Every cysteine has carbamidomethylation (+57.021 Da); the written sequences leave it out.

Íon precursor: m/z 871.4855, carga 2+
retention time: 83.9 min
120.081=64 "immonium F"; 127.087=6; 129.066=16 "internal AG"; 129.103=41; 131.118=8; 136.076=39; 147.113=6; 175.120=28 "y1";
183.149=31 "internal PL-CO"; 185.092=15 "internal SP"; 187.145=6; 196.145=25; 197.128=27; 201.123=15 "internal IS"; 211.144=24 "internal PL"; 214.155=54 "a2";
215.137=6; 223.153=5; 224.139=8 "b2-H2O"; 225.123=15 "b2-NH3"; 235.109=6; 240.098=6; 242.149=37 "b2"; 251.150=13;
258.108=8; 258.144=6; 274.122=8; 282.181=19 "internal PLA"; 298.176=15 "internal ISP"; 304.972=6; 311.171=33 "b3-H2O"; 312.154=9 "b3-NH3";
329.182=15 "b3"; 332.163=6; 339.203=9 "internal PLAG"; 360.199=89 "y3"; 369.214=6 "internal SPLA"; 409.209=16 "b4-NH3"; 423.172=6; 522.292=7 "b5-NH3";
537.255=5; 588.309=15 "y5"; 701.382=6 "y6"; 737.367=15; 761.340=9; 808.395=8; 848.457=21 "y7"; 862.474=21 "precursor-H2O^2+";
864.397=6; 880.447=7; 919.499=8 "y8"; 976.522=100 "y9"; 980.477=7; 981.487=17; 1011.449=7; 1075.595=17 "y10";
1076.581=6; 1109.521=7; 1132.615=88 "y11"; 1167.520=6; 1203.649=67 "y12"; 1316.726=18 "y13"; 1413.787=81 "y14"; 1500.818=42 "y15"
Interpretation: QISPLAGVGAFLLDGQR
Estimated confidence: 0.99
Modifications: none
Molecular formula: C78H128N22O23
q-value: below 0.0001
Protein's organism: Dreissena polymorpha
Order taken from the database: Q1-I2, L13-D14, G15-Q16

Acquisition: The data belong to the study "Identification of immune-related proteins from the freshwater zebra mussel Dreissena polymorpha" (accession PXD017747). The sample is from Dreissena polymorpha. Enzyme used for proteolysis: trypsin. Instrument | Q Exactive HF.